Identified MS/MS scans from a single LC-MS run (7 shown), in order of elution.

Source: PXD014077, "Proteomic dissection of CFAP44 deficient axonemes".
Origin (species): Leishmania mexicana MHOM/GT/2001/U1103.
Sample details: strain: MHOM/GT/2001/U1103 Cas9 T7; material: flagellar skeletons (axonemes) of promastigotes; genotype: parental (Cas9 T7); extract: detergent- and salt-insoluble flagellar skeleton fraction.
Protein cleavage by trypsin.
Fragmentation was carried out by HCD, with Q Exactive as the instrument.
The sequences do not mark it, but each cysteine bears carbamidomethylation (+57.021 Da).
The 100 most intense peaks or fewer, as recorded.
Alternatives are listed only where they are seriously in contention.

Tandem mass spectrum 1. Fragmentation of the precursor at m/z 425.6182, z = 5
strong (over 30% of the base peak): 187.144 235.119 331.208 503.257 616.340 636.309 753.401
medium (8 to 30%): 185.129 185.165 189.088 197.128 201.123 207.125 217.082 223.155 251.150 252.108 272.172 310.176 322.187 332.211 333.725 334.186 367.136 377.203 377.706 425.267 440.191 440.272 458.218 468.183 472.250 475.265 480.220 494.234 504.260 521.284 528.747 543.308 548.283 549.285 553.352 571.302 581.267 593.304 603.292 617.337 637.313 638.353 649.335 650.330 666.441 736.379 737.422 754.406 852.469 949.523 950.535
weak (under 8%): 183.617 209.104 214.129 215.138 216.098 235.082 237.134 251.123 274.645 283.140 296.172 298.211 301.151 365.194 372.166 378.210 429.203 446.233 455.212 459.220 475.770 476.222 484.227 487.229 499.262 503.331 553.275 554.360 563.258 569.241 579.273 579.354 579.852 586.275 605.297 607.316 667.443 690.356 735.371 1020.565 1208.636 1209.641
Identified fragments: 331.208 [y3], 446.233 [y4], 503.257 [y5], 616.340 [y6], 753.401 [y7], 377.203 [y7^2], 852.469 [y8], 949.523 [y9], 475.265 [y9^2], 1020.565 [y10], 1208.636 [y12], 736.379 [y7-NH3], 579.273 [b11-H2O^2], 334.186 [internal PVH], 365.194 [internal NHI], 367.136 [internal DNH], 468.183 [internal TDNH], 480.220 [internal DNHI], 494.234 [internal PHSTA], 332.211 [y3+i], 377.706 [y7^2+i], 378.210 [y7^2+2i], 475.770 [y9^2+i], 504.260 [y5+i], 754.406 [y7+i], 1209.641 [y12+i]
Putative peptide: TTDNHIPHSTAPVHLGDGVR
Confidence in the match: very high
Close rivals: none in contention

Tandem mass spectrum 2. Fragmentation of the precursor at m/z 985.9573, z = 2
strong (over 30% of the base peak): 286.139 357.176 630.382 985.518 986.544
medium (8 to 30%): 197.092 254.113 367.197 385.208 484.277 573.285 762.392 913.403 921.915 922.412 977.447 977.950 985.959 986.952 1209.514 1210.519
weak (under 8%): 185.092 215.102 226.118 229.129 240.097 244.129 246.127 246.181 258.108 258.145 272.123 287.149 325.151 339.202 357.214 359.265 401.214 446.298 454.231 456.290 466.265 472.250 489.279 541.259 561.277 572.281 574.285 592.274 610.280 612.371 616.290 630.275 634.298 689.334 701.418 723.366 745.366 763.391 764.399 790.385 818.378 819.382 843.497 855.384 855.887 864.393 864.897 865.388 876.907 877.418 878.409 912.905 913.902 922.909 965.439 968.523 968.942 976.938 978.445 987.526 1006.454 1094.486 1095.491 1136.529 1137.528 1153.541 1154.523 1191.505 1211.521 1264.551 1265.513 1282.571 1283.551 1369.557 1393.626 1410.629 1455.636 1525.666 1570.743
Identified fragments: 489.279 [y4], 762.392 [y6], 877.418 [y7], 1006.454 [y8], 1153.541 [y9], 1282.571 [y10], 1410.629 [y11], 258.108 [b2], 561.277 [b4], 689.334 [b5], 818.378 [b6], 965.439 [b7], 1094.486 [b8], 1209.514 [b9], 1369.557 [b10], 855.384 [b13^2], 912.905 [b14^2], 244.129 [y2-H2O], 401.214 [y3-NH3], 472.250 [y4-NH3], 745.366 [y6-NH3], 1264.551 [y10-H2O], 240.097 [b2-H2O], 1191.505 [b9-H2O], 790.385 [a6], 976.938 [prec-H2O^2], 977.447 [prec-NH3^2], 985.959 [prec^2], 763.391 [y6+i], 764.399 [y6+2i], 819.382 [b6+i], 855.887 [b13^2+i], 913.403 [b14^2+i], 913.902 [b14^2+2i], 977.950 [prec-NH3^2+i], 978.445 [prec-NH3^2+2i], 1095.491 [b8+i], 1210.519 [b9+i], 1211.521 [b9+2i]
Putative peptide: EQFRQEFEDCIARDK
Confidence in the match: very high
Close rivals: none in contention

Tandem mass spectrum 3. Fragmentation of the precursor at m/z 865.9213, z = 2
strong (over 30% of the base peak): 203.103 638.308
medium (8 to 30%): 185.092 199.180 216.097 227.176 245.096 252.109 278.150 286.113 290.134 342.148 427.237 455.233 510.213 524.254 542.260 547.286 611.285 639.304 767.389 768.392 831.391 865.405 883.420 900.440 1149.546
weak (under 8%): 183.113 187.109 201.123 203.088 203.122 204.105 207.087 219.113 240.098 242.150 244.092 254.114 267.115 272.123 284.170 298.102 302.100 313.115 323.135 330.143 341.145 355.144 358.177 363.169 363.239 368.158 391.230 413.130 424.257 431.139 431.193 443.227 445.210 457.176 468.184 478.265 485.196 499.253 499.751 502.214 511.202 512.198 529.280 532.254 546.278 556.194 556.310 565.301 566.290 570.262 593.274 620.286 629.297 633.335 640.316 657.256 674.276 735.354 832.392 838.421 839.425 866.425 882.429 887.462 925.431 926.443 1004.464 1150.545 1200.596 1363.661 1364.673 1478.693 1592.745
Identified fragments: 203.103 [y2], 290.134 [y3], 831.391 [y8], 227.176 [b2], 556.310 [b5], 900.440 [b8], 185.092 [y2-H2O], 272.123 [y3-H2O], 767.389 [y8-CH4SO], 424.257 [b4-H2O], 882.429 [b8-H2O], 883.420 [b8-NH3], 199.180 [a2], 330.143 [internal TNN], 341.145 [internal QDP], 342.148 [internal PPM[+15.9949]], 358.177 [internal PM[+15.9949]I], 443.227 [internal LTNN], 445.210 [internal PM[+15.9949]IS], 455.233 [internal PPM[+15.9949]I], 457.176 [internal DPPM[+15.9949]], 542.260 [internal PPM[+15.9949]IS], 629.297 [internal PPM[+15.9949]ISS], 204.105 [y2+i], 768.392 [y8-CH4SO+i], 832.392 [y8+i]
Putative peptide: LLTNNTQDPPM[+15.9949]ISSPS
Confidence in the match: high
Close rivals: none in contention

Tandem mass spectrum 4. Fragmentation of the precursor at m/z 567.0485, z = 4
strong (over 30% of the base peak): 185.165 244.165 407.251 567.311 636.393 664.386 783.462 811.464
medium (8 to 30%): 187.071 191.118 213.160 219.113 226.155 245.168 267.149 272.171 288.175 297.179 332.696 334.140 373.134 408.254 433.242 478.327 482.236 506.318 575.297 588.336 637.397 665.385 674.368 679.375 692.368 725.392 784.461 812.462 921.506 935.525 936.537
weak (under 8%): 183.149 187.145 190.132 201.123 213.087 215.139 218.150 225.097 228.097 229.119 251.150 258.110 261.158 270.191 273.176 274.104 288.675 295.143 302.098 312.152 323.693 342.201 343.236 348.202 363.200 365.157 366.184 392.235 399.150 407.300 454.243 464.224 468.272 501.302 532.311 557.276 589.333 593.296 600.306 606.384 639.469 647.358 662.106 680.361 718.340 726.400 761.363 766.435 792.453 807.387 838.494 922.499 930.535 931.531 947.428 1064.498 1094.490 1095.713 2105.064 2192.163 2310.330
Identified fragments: 244.165 [y2], 343.236 [y3], 501.302 [y5], 251.150 [y5^2], 588.336 [y6], 725.392 [y7], 363.200 [y7^2], 935.525 [y9], 468.272 [y9^2], 270.191 [b2], 407.251 [b3], 506.318 [b4], 297.179 [b5^2], 664.386 [b6], 332.696 [b6^2], 811.464 [b7], 226.155 [y2-H2O], 288.175 [b5-H2O^2], 647.358 [b6-NH3], 323.693 [b6-H2O^2], 478.327 [a4], 636.393 [a6], 783.462 [a7], 187.071 [internal AD], 191.118 [internal AF-CO], 201.123 [internal TV], 213.087 [internal DP], 219.113 [internal AF], 225.097 [internal HS], 258.110 [internal ADA], 267.149 [internal FF-CO], 295.143 [internal FF], 302.098 [internal DAD], 334.140 [internal FAD], 348.202 [internal PLH], 373.134 [internal ADAD], 399.150 [internal DADP], 245.168 [y2+i], 288.675 [b5-H2O^2+i], 408.254 [b3+i], 637.397 [a6+i], 665.385 [b6+i], 726.400 [y7+i], 784.461 [a7+i], 812.462 [b7+i], 936.537 [y9+i]
Putative peptide: RLHVSAFFADADPLHSGTVPK
Confidence in the match: very high
Close rivals: none in contention

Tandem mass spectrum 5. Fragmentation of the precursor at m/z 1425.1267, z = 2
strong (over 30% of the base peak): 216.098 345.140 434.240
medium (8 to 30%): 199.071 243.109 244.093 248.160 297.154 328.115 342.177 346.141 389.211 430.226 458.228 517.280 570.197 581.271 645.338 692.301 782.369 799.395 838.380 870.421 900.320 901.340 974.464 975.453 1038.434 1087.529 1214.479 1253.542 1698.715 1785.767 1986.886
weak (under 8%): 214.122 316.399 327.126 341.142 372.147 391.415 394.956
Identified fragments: 248.160 [y2], 434.240 [y3], 581.271 [y4], 838.380 [y6], 216.098 [b2], 345.140 [b3], 458.228 [b4], 799.395 [b7], 870.421 [b8], 1253.542 [b11], 1698.715 [b15], 517.280 [y4-CH4SO], 645.338 [y5-CH4SO], 692.301 [y5-NH3], 199.071 [b2-NH3], 327.126 [b3-H2O], 328.115 [b3-NH3], 782.369 [b7-NH3], 430.226 [a4], 243.109 [internal QN], 244.093 [internal NE], 342.177 [internal QNV], 346.141 [b3+i]
Putative peptide: TNEIQNVAMHDGEMQIAEEQM[+15.9949]WTK
Confidence in the match: high
Close rivals: none in contention

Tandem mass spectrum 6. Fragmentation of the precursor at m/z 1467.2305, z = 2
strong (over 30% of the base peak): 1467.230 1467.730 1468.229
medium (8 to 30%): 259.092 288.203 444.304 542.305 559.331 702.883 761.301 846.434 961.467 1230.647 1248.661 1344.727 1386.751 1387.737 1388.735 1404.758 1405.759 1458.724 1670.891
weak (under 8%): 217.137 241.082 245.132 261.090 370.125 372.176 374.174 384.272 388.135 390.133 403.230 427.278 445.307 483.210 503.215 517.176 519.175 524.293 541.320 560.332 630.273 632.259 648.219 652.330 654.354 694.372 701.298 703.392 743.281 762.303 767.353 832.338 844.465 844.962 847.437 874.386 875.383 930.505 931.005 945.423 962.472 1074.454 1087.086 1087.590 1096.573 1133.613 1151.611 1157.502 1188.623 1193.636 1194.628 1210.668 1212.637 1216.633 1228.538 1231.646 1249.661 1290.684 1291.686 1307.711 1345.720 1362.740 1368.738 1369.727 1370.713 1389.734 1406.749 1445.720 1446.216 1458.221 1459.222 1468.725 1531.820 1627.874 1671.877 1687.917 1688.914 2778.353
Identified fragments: 444.304 [y3], 559.331 [y4], 1210.668 [y10], 1307.711 [y11], 1404.758 [y12], 1687.917 [y15], 844.465 [y15^2], 930.505 [y17^2], 1087.086 [y20^2], 1151.611 [y21^2], 245.132 [b2], 374.174 [b3], 503.215 [b4], 632.259 [b5], 761.301 [b6], 874.386 [b7], 945.423 [b8], 1074.454 [b9], 427.278 [y3-NH3], 541.320 [y4-H2O], 542.305 [y4-NH3], 1096.573 [y9-NH3], 1193.636 [y10-NH3], 1290.684 [y11-NH3], 1386.751 [y12-H2O], 1387.737 [y12-NH3], 1670.891 [y15-NH3], 743.281 [b6-H2O], 1157.502 [b10-H2O], 1228.538 [b11-H2O], 217.137 [a2], 1458.221 [prec-H2O^2], 1467.230 [prec^2], 241.082 [internal EE-H2O], 259.092 [internal EE], 261.090 [internal ME], 370.125 [internal EEE-H2O], 372.176 [internal EEL], 388.135 [internal EEE], 390.133 [internal MEE], 517.176 [internal EEEE], 519.175 [internal MEEE], 652.330 [internal PPQTID], 445.307 [y3+i], 560.332 [y4+i], 762.303 [b6+i], 844.962 [y15^2+i], 875.383 [b7+i], 931.005 [y17^2+i], 1087.590 [y20^2+i], 1291.686 [y11-NH3+i], 1388.735 [y12-NH3+i], 1389.734 [y12-NH3+2i], 1405.759 [y12+i], 1458.724 [prec-H2O^2+i], 1459.222 [prec-H2O^2+2i], 1467.730 [prec^2+i], 1468.229 [prec^2+2i], 1468.725 [prec^2+3i], 1688.914 [y15+i]
Putative peptide: IMEEEELAETAPSVPPPPQTIDDLRR
Confidence in the match: very high
Close rivals: none in contention

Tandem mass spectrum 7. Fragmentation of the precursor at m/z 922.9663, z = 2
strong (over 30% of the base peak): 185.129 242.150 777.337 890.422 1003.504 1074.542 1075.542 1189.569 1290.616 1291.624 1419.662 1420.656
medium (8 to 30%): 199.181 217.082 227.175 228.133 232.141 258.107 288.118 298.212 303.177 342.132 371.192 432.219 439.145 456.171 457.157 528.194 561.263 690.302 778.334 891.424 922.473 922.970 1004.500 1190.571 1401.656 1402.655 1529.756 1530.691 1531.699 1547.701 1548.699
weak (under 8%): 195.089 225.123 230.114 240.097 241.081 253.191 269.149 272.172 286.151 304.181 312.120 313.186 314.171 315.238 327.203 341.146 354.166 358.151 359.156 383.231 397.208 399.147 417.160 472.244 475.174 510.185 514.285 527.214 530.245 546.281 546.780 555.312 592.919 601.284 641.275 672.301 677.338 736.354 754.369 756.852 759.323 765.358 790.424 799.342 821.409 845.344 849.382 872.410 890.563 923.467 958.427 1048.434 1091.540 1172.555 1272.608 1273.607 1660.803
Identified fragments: 232.141 [y2], 303.177 [y3], 432.219 [y4], 561.263 [y5], 690.302 [y6], 777.337 [y7], 890.422 [y8], 1003.504 [y9], 1074.542 [y10], 1189.569 [y11], 1290.616 [y12], 1419.662 [y13], 1660.803 [y15], 185.129 [b2], 298.212 [b3], 555.312 [b5], 286.151 [y3-NH3], 672.301 [y6-H2O], 759.323 [y7-H2O], 872.410 [y8-H2O], 1272.608 [y12-H2O], 1401.656 [y13-H2O], 1530.691 [y14-NH3], 765.358 [y14-H2O^2], 922.970 [prec^2], 199.181 [internal LL-CO], 217.082 [internal TD], 227.175 [internal LL], 230.114 [internal QE-CO], 240.097 [internal QE-H2O], 242.150 [internal LQ], 258.107 [internal QE], 288.118 [internal TDA], 341.146 [internal QET-H2O], 359.156 [internal QET], 371.192 [internal LQE], 417.160 [internal ETDA], 304.181 [y3+i], 778.334 [y7+i], 891.424 [y8+i], 923.467 [prec^2+i], 1004.500 [y9+i], 1075.542 [y10+i], 1190.571 [y11+i], 1273.607 [y12-H2O+i], 1291.624 [y12+i], 1402.655 [y13-H2O+i], 1420.656 [y13+i], 1531.699 [y14-NH3+i]
Putative peptide: ALLQETDALLSEEEAGR
Confidence in the match: very high
Close rivals: none in contention